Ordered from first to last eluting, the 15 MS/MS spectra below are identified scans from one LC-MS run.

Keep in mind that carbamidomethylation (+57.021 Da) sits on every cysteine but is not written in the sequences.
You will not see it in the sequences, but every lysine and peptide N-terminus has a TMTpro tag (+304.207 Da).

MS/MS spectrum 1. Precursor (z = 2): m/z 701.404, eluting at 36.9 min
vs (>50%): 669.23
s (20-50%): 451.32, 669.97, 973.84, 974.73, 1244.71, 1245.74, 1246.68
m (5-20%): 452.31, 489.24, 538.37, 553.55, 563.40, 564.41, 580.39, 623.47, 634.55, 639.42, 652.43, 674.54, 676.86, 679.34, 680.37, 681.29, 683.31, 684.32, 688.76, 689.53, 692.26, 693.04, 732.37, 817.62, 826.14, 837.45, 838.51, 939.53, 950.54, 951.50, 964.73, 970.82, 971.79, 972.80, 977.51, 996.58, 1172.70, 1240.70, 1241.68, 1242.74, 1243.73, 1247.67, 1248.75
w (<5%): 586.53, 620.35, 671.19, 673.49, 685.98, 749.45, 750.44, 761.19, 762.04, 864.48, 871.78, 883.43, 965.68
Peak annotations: 451.32: y1 | 538.37: y2 | 652.43: y3 | 838.51: y4 | 939.53: y5 | 864.48: b5 | 951.50: b6 | 634.55: y3-18 | 732.37: b4-18 | 692.26: precursor-18(2+) | 452.31: y1 iso1
First choice: SATWNSK, high
Elemental formula: C50[13C]14H102N12[15N]4O18
Backbone bonds with an ion: 5 of 6
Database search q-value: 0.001

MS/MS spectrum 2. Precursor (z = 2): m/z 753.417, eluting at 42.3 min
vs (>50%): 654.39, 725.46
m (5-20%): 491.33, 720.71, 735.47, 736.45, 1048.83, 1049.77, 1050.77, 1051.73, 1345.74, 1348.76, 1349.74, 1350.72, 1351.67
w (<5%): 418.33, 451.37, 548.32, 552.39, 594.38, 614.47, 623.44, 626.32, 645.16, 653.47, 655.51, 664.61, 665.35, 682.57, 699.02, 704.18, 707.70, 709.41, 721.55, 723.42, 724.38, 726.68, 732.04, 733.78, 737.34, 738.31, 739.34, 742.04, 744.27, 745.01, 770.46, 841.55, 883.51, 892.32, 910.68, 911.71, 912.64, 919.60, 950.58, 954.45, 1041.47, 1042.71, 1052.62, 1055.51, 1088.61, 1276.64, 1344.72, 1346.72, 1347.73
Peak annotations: 451.37: y1 | 552.39: y2 | 623.44: y3 | 770.46: y4 | 841.55: y5 | 912.64: y6 | 594.38: b2 | 665.35: b3 | 883.51: b5 | 954.45: b6 | 1055.51: b7
First choice: CEAAFATK, high
Elemental formula: C54[13C]14H110N12[15N]4O19S
Backbone bonds with an ion: 6 of 7
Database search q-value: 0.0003

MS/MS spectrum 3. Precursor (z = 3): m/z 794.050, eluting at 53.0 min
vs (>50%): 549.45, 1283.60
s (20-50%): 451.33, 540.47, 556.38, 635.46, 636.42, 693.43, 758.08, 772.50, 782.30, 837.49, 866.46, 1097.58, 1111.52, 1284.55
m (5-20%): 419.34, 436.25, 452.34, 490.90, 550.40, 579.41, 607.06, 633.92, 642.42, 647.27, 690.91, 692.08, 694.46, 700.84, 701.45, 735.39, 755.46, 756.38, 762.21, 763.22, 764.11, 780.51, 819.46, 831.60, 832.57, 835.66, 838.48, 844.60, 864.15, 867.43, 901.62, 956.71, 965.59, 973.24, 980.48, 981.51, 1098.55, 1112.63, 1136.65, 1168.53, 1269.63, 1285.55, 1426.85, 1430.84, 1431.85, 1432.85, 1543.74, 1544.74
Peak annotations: 451.33: y1 | 579.41: y2 | 636.42: y3 | 693.43: y4 | 780.51: y5 | 837.49: y6 | 419.34: y6(2+) | 1097.58: y8 | 549.45: y8(2+) | 607.06: y9(2+) | 1269.63: y10 | 635.46: y10(2+) | 700.84: y11(2+) | 758.08: y12(2+) | 973.24: y18(2+) | 436.25: b1 | 735.39: b6 | 866.46: b7 | 980.48: b8 | 490.90: b8(2+) | 1111.52: b9 | 556.38: b9(2+) | 1168.53: b10 | 1283.60: b11 | 642.42: b11(2+) | 690.91: b12(2+) | 1543.74: b13 | 772.50: b13(2+) | 844.60: b15(2+) | 901.62: b17(2+) | 965.59: b18(2+) | 819.46: y6-18 | 835.66: b15-18(2+) | 864.15: b16-18(2+) | 956.71: b18-18(2+) | 452.34: y1 iso1 | 694.46: y4 iso1 | 867.43: b7 iso1 | 981.51: b8 iso1 | 1098.55: y8 iso1 | 1112.63: b9 iso1 | 1284.55: b11 iso1 | 1544.74: b13 iso1
First choice: MGGGGAMNMGDPYGSGGQK, very high
Elemental formula: C86[13C]14H160N24[15N]4O32S3
Backbone bonds with an ion: 14 of 18
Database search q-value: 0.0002

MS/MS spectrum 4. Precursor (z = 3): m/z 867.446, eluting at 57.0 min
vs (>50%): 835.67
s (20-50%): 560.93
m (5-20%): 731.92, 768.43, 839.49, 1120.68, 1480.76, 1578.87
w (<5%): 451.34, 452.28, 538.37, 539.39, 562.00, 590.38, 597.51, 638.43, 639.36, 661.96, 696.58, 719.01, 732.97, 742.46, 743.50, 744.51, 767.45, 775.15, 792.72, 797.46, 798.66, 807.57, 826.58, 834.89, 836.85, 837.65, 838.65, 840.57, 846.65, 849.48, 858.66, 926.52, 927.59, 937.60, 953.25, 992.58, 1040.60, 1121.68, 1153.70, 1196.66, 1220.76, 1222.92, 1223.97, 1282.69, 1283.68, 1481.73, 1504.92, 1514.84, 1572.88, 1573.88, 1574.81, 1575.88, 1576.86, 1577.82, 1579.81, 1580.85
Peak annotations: 451.34: y1 | 742.46: y3 | 839.49: y4 | 1120.68: y7 | 560.93: y7(2+) | 661.96: b8(2+) | 1480.76: b10 | 1577.82: b11 | 797.46: b4-18 | 731.92: b10-18(2+) | 743.50: y3 iso1 | 840.57: y4 iso1 | 1121.68: y7 iso1 | 1481.73: b10 iso1
First choice: SYLM(+15.99)TNYESAPPSPQYK, high
Elemental formula: C105[13C]14H180N22[15N]4O36S
Backbone bonds with an ion: 6 of 16
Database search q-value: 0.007

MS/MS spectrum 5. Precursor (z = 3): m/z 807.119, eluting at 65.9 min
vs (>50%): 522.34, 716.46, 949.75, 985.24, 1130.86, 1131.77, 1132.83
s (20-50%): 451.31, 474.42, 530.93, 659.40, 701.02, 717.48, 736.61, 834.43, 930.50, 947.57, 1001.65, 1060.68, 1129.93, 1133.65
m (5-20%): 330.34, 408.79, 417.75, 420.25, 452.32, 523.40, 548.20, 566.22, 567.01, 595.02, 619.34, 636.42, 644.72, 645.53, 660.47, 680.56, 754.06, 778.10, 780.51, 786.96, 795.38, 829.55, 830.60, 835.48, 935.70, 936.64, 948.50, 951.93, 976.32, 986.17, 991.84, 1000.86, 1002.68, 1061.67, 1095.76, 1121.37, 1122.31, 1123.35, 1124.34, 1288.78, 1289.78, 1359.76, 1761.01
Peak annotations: 451.31: y1 | 522.34: y2 | 659.40: y3 | 330.34: y3(2+) | 716.46: y4 | 829.55: y5 | 1001.65: y7 | 1130.86: y8 | 1288.78: y10 | 1359.76: y11 | 680.56: y11(2+) | 1000.86: y17(2+) | 420.25: b1 | 548.20: b2 | 619.34: b3 | 834.43: b5 | 417.75: b5(2+) | 947.57: b6 | 474.42: b6(2+) | 1060.68: b7 | 530.93: b7(2+) | 1131.77: b8 | 595.02: b9(2+) | 645.53: b10(2+) | 1761.01: b15 | 949.75: b16(2+) | 985.24: b17(2+) | 701.02: b11-18(2+) | 736.61: b12-18(2+) | 786.96: b13-18(2+) | 930.50: y6 or b6-17 | 452.32: y1 iso1 | 523.40: y2 iso1 | 660.47: y3 iso1 | 717.48: y4 iso1 | 830.60: y5 iso1 | 835.48: b5 iso1 | 948.50: b6 iso1 | 1002.68: y7 iso1 | 1061.67: b7 iso1 | 1132.83: b8 iso1
First choice: DQASQLLAGTEATLGHAK, very high
Elemental formula: C92[13C]14H177N25[15N]4O34
Backbone bonds with an ion: 15 of 17
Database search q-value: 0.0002

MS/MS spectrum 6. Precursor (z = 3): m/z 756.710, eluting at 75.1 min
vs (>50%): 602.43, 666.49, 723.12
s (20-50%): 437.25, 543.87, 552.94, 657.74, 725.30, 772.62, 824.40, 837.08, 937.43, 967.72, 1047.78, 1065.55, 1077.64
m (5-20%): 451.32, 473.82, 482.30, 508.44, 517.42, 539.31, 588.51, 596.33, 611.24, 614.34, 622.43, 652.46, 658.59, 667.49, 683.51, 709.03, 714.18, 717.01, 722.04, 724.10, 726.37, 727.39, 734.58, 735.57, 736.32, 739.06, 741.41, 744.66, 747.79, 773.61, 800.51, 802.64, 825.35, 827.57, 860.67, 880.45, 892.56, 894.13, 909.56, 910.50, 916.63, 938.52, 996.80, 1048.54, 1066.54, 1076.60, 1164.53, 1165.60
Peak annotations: 482.30: y3 | 596.33: y4 | 725.30: y5 | 824.40: y6 | 937.43: y7 | 1065.55: y8 | 1164.53: y9 | 473.82: b5(2+) | 517.42: b6(2+) | 552.94: b7(2+) | 602.43: b8(2+) | 666.49: b9(2+) | 723.12: b10(2+) | 772.62: b11(2+) | 837.08: b12(2+) | 894.13: b13(2+) | 967.72: b14(2+) | 1047.78: b15(2+) | 1076.60: a7 | 726.37: y5 iso1 | 825.35: y6 iso1 | 938.52: y7 iso1 | 1066.54: y8 iso1
First choice: HQDFNSAVQLVENFCR, very high
Elemental formula: C92[13C]7H151N27[15N]2O30S
Backbone bonds with an ion: 11 of 15
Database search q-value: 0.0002

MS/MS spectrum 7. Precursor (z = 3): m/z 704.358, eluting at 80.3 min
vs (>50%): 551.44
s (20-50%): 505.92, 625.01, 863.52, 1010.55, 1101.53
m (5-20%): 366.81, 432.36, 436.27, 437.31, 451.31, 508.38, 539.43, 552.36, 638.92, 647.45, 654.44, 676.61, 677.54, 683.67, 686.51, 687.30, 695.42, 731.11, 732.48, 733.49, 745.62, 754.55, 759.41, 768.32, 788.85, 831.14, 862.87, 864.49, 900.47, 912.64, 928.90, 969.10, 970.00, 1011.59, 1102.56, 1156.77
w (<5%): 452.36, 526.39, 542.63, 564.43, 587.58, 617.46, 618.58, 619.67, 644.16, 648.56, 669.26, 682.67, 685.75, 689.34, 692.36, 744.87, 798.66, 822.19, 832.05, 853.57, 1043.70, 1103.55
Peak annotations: 759.41: y6 | 1101.53: y9 | 551.44: y9(2+) | 625.01: y10(2+) | 617.46: b3 | 732.48: b4 | 863.52: b5 | 432.36: b5(2+) | 1010.55: b6 | 505.92: b6(2+) | 912.64: b13(2+) | 969.10: b14(2+) | 733.49: b4 iso1 | 864.49: b5 iso1 | 1011.59: b6 iso1 | 1102.56: y9 iso1
First choice: AIQDMFPNMDQEVIR, high
Elemental formula: C85[13C]7H148N22[15N]2O28S2
Backbone bonds with an ion: 7 of 14
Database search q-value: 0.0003

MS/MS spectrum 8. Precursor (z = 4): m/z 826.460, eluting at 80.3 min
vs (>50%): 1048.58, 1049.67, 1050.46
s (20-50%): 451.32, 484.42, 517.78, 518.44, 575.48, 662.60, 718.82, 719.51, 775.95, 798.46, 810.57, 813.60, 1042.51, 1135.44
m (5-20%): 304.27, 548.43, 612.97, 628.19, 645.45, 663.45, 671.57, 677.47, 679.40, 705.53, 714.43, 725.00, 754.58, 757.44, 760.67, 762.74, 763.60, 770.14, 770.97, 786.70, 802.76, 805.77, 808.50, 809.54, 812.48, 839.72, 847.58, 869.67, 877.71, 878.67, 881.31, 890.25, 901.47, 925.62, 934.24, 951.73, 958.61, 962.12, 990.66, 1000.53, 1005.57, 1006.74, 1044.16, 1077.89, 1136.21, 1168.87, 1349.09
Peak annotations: 304.27: y2(2+) | 575.48: y8(2+) | 813.60: y12(2+) | 877.71: y13(2+) | 934.24: y14(2+) | 990.66: y15(2+) | 1168.87: y18(2+) | 962.12: y20(3+) | 484.42: b3(2+) | 548.43: b4(2+) | 612.97: b5(2+) | 662.60: b6(2+) | 775.95: b8(2+) | 839.72: b9(2+) | 890.25: b10(2+) | 1077.89: b13(2+) | 1135.44: b14(2+) | 1349.09: b19(2+)
First choice: DKDQEVLLQTFLDDASPGDKR, very high
Elemental formula: C126[13C]21H239N31[15N]6O47
Backbone bonds with an ion: 12 of 20
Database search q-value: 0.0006

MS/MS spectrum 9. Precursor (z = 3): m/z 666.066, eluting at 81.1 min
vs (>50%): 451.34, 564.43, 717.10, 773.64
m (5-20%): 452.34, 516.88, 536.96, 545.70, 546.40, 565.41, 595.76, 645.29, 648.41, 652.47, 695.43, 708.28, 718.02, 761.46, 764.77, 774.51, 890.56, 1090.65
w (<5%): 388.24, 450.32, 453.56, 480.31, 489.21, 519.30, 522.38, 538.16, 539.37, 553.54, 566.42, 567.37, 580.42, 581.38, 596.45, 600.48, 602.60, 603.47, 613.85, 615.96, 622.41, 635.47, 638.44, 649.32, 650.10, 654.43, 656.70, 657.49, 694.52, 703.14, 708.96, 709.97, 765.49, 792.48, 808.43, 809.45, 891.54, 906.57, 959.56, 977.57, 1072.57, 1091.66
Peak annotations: 451.34: y1 | 564.43: y2 | 792.48: y4 | 906.57: y5 | 519.30: b2 | 648.41: b3 | 761.46: b4 | 890.56: b5 | 977.57: b6 | 1090.65: b7 | 717.10: b10(2+) | 773.64: b11(2+) | 959.56: b6-18 | 536.96: b7-18(2+) | 452.34: y1 iso1 | 565.41: y2 iso1 | 891.54: b5 iso1 | 1091.66: b7 iso1
First choice: TIEIESLNEVLK, very high
Elemental formula: C77[13C]14H156N16[15N]4O28
Backbone bonds with an ion: 9 of 11
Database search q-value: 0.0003

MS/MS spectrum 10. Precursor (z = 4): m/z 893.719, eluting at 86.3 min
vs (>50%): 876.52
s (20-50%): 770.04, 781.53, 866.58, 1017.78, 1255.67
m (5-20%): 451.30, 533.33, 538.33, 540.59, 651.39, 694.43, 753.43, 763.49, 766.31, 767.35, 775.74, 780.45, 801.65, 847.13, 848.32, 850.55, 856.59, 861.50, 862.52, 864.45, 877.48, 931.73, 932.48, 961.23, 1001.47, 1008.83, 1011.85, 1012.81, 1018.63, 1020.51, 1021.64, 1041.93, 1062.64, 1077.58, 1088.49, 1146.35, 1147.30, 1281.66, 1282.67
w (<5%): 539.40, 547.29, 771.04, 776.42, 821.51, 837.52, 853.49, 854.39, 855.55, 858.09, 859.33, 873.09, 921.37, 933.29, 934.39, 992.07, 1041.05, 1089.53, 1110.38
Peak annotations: 451.30: y1 | 538.33: y2 | 651.39: y3 | 780.45: y4 | 770.04: y11(2+) | 931.73: y14(2+) | 1146.35: y18(2+) | 861.50: b6 | 1281.66: b10 | 1017.78: b17(2+) | 763.49: y4-17 | 876.52: y5-17 | 847.13: b14-18(2+) | 539.40: y2 iso1 | 862.52: b6 iso1 | 877.48: y5-17 iso1
First choice: SSTPAIFASDPATCPIIPGCETTIEISK, high
Elemental formula: C144[13C]14H257N33[15N]4O51S2
Backbone bonds with an ion: 8 of 27
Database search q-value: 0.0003

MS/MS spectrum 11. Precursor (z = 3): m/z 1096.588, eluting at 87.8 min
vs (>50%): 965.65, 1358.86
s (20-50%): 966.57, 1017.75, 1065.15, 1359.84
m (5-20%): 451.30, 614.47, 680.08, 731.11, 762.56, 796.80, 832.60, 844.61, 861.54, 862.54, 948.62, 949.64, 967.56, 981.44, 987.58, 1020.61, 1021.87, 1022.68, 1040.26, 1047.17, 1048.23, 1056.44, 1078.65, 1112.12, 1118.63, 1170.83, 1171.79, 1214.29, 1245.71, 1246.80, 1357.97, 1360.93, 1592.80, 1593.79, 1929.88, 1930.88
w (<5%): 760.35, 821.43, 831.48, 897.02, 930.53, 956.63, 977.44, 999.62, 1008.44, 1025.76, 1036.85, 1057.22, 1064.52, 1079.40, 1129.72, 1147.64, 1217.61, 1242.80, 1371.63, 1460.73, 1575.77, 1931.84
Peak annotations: 760.35: y6 | 1020.61: y8 | 1460.73: y12 | 731.11: y12(2+) | 1575.77: y13 | 1929.88: y16 | 965.65: y16(2+) | 1021.87: y17(2+) | 1078.65: y18(2+) | 1170.83: y20(2+) | 1214.29: y21(2+) | 762.56: b5 | 861.54: b6 | 948.62: b7 | 1245.71: b10 | 1358.86: b11 | 680.08: b11(2+) | 956.63: y16-18(2+) | 930.53: b7-18 | 862.54: b6 iso1 | 949.64: b7 iso1 | 1246.80: b10 iso1 | 1359.84: b11 iso1 | 1930.88: y16 iso1
First choice: LVSSAVSPSIIPQEDPSQQFLQQSLER, high
Elemental formula: C138[13C]7H236N36[15N]2O48
Backbone bonds with an ion: 10 of 26
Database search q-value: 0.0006

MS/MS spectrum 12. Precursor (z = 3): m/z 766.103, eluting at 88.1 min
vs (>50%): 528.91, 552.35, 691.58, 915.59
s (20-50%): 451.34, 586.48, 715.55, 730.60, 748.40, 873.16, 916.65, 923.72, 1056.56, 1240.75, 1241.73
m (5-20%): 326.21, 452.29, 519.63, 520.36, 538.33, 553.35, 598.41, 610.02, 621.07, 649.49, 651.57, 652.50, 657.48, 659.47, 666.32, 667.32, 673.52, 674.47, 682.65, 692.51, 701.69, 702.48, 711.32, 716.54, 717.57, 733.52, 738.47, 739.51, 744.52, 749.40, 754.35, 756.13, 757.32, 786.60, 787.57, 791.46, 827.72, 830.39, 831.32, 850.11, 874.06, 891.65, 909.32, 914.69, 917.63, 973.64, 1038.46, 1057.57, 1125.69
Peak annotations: 451.34: y1 | 552.35: y2 | 715.55: y3 | 830.39: y4 | 1056.56: y6 | 528.91: y6(2+) | 586.48: y7(2+) | 691.58: y9(2+) | 756.13: y10(2+) | 673.52: b4 | 786.60: b5 | 915.59: b6 | 1125.69: b8 | 1240.75: b9 | 621.07: b9(2+) | 791.46: b12(2+) | 873.16: b13(2+) | 923.72: b14(2+) | 914.69: b14-18(2+) | 452.29: y1 iso1 | 553.35: y2 iso1 | 674.47: b4 iso1 | 716.54: y3 iso1 | 787.57: b5 iso1 | 831.32: y4 iso1 | 916.65: b6 iso1 | 1057.57: y6 iso1 | 1241.73: b9 iso1
First choice: VIGVLEPLDPEDYTK, very high
Elemental formula: C93[13C]14H172N18[15N]4O32
Backbone bonds with an ion: 9 of 14
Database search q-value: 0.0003

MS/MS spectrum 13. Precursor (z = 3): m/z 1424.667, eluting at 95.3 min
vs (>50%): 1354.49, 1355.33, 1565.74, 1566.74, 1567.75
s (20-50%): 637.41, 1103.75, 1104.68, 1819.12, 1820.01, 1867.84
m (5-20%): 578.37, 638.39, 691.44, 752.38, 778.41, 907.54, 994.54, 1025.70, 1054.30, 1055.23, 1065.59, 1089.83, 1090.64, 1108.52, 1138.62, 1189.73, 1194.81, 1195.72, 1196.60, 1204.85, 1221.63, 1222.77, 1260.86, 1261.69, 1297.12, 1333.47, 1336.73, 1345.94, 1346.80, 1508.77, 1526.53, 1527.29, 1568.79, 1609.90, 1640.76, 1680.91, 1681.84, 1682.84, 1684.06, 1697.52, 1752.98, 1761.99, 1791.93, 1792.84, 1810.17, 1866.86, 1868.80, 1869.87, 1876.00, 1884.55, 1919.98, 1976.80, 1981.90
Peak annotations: 637.41: y5 | 752.38: y6 | 1065.59: y9 | 1196.60: y10 | 1508.77: y13 | 1565.74: y14 | 1680.91: y15 | 1866.86: y17 | 1260.86: y23(2+) | 1526.53: y28(2+) | 578.37: b3 | 691.44: b4 | 778.41: b5 | 907.54: b6 | 1108.52: b8 | 1221.63: b9 | 1752.98: b14 | 1054.30: b17(2+) | 1103.75: b18(2+) | 1354.49: b23(2+) | 1090.64: b8-18 | 994.54: y8 or b7 | 1194.81: b20-18(2+) or y33(3+) | 638.39: y5 iso1 | 1867.84: y17 iso1
First choice: MAAISESNINLCGSHCGVSIGEDGPSQMALEDLAMFR, very high
Elemental formula: C171[13C]7H288N48[15N]2O61S5
Backbone bonds with an ion: 17 of 36
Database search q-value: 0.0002

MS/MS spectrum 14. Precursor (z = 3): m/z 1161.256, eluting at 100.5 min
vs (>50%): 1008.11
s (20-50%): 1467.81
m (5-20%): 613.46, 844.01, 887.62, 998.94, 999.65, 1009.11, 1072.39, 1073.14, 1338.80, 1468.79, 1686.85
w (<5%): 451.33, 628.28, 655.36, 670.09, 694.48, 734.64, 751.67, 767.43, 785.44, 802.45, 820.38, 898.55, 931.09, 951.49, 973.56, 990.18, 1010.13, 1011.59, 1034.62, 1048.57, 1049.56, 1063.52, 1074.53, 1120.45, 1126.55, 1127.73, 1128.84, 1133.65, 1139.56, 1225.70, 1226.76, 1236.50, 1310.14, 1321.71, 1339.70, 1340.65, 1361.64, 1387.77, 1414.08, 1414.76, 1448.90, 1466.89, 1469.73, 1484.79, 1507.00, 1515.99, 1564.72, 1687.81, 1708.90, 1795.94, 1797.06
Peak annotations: 451.33: y1 | 655.36: y3 | 802.45: y4 | 973.56: y6 | 1074.53: y7 | 1387.77: y10 | 694.48: y10(2+) | 1686.85: y13 | 844.01: y13(2+) | 887.62: y14(2+) | 1008.11: y17(2+) | 1072.39: y18(2+) | 785.44: b4 | 1011.59: b6 | 1126.55: b7 | 1225.70: b8 | 1338.80: b9 | 1467.81: b10 | 1564.72: b11 | 1708.90: b13 | 1795.94: b14 | 1484.79: y11-18 | 767.43: b4-18 | 1127.73: b7 iso1 | 1226.76: b8 iso1 | 1339.70: b9 iso1 | 1468.79: b10 iso1 | 1687.81: y13 iso1 | 1797.06: b14 iso1
First choice: TDYTLLDVLEPGSSPSDPTDTGNFGFK, very high
Elemental formula: C143[13C]14H239N31[15N]4O53
Backbone bonds with an ion: 15 of 26
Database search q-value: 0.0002

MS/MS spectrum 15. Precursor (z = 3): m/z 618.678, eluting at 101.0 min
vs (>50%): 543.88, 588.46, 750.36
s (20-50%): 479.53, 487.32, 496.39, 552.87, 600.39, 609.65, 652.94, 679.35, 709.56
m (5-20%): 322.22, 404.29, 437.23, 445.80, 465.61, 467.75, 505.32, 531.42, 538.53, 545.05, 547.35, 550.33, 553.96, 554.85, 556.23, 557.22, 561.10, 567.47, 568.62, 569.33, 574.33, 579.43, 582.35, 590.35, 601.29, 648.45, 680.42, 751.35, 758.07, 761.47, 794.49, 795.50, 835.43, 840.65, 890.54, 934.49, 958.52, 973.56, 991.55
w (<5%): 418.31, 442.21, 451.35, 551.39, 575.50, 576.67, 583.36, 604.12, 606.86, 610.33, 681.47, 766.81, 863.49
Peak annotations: 322.22: y2 | 437.23: y3 | 550.33: y4 | 679.35: y5 | 750.36: y6 | 863.49: y7 | 547.35: y9(2+) | 648.45: b3 | 761.47: b4 | 890.54: b5 | 991.55: b6 | 496.39: b6(2+) | 552.87: b7(2+) | 588.46: b8(2+) | 652.94: b9(2+) | 709.56: b10(2+) | 840.65: b12(2+) | 973.56: b6-18 | 487.32: b6-18(2+) | 543.88: b7-18(2+) | 758.07: b11-18(2+) | 551.39: y4 iso1 | 680.42: y5 iso1 | 751.35: y6 iso1
First choice: TELLETLAEIDFR, very high
Elemental formula: C77[13C]7H137N17[15N]2O27
Backbone bonds with an ion: 10 of 12
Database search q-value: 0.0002

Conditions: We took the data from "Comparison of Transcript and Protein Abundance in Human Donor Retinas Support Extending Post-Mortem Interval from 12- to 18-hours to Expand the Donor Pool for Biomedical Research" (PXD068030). Taxon: Homo sapiens. The enzyme used for digestion was trypsin. Mass spectrometer Orbitrap Eclipse, fragmentation CID. Low-resolution MS/MS; allow 0.5 m/z on fragment masses.